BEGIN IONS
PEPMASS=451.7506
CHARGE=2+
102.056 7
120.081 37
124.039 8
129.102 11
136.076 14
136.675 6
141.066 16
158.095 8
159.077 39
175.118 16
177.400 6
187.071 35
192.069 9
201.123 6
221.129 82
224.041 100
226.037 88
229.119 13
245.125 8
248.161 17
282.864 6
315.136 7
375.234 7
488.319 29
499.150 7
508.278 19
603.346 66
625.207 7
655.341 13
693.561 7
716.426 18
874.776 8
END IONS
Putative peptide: GEIDLLSR
How sure: very high
Modified residues: none
Calculated mass: 901.4869 Da
Mass error: -0.3 ppm
Backbone bonds with an ion: 5 of 7
Species: Bacillus subtilis
Order not fixed by the main ion series: G1-E2, L6-S7
Peak identities: 603.346 [y5], 159.077 [a2], 187.071 [b2], 488.319 [y4], 716.426 [y6], 175.118 [y1], 158.095 [y1-NH3], 245.125 [y2-NH3], 102.056 [imm. E], 375.234 [y3]

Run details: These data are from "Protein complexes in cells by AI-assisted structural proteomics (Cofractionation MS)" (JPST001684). The sample was prepared from Bacillus subtilis subsp. subtilis str. 168. Recorded for this sample: strain: 168. The protease used was trypsin. Spectra were acquired on Q Exactive.